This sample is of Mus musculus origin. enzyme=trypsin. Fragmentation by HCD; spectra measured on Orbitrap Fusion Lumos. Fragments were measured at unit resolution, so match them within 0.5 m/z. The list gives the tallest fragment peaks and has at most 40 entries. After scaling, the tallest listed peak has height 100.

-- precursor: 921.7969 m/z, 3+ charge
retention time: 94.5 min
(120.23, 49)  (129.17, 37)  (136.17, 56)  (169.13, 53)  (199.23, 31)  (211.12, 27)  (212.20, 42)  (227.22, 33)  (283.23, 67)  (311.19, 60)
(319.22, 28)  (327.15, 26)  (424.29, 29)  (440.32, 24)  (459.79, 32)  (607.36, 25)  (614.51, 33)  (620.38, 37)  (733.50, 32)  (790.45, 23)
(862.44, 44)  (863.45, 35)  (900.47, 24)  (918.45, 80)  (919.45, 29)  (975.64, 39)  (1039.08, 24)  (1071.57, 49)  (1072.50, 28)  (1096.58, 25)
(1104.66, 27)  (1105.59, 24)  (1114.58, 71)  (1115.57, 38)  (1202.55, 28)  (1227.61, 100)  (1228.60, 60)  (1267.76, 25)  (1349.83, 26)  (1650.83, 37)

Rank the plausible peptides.
KTLNPEFNEEFFYEIELSTLATK [99%]

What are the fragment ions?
[(136.17, "Imm-Y"), (120.23, "Imm-F"), (862.44, "y8"), (212.20, "b2-H2O"), (975.64, "y9"), (620.38, "y6"), (129.17, "y1-H2O"), (733.50, "y7"), (319.22, "y3"), (1202.55, "b10"), (1104.66, "y10"), (1349.83, "b11"), (1267.76, "y11 or y21²⁺"), (1096.58, "y18-H2O²⁺"), (440.32, "b4-NH3")]

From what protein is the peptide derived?
Double C2-like domain-containing protein alpha (Doc2a, Q7TNF0), residues 317 to 339.

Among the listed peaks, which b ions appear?
b10 and b11.

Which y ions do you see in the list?
y3, y6, y7, y8, y9 and y10.